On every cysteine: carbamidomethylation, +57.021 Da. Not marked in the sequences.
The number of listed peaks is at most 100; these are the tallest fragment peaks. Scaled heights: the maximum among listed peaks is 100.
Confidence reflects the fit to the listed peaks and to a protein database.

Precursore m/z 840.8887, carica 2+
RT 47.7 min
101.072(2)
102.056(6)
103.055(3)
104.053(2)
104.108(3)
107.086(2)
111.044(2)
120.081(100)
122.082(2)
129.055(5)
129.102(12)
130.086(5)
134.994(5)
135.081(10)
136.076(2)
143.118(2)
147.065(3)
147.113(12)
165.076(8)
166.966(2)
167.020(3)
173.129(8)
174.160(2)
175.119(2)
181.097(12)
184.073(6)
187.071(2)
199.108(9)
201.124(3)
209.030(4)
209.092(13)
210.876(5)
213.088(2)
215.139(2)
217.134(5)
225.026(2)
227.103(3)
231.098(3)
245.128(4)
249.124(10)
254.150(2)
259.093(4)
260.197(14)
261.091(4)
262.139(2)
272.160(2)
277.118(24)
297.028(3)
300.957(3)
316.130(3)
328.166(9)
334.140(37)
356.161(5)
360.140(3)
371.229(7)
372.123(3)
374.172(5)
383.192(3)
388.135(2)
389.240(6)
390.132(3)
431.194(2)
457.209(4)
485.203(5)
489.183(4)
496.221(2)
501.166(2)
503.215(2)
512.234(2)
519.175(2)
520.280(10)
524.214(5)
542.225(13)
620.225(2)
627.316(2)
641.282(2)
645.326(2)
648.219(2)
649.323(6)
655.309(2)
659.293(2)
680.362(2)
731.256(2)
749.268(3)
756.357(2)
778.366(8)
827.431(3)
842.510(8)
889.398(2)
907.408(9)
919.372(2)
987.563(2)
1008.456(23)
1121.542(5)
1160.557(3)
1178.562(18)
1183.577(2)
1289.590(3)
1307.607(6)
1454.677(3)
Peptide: EPFEGLTEEEMELK (confidence 99%)
Elemental formula: C73H113N15O28S; Monoisotopic mass: 1679.7600 Da; Mass error: +1.7 ppm; Backbone bonds with an ion: 12 of 13; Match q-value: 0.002; Cleavage: one end was not made by the enzyme
Fragment annotation: y1 +K 147.11, y2 +L 260.20, y3 +E 389.24, y4 +M 520.28, y5 +E 649.32, y6 +E 778.37, y7 +E 907.41, y8 +T 1008.46, y9 +L 1121.54, y10 +G 1178.56, y11 +E 1307.61, y12 +F 1454.68, b2 +EP 227.10, b3 +F 374.17, b4 +E 503.22, y1-H2O 129.10, y1-NH3 130.09, y3-H2O 371.23, y7-H2O 889.40, y8-NH3++ 496.22, y10-H2O 1160.56, y11-H2O 1289.59, b2-H2O 209.09, b3-H2O 356.16, b4-H2O 485.20, b5-H2O 542.23, b6-H2O 655.31, b7-H2O 756.36, a1 102.06, a2 199.11, int EG 187.07, int TE-H2O 213.09, int LT 215.14, int PF-CO 217.13, int TE 231.10, int PF 245.13, int FE-CO 249.12, int GLT-H2O 254.15, int EE 259.09, int EM 261.09, int GLT 272.16, int FE 277.12, int FEG-H2O 316.13, int FEG 334.14, int TEE 360.14, int EEM-H2O 372.12, int EEE 388.14, int EEM 390.13, int PFEG 431.19, int TEEE 489.18, int EEEM 519.18, int PFEGLT 645.33, imm. M 104.05, imm. F 120.08

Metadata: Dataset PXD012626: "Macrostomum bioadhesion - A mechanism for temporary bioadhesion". Biological source: Macrostomum lignano. Conditions of this sample: strain: DV1. Digested with trypsin. Spectra were acquired by HCD fragmentation; the instrument was Q Exactive.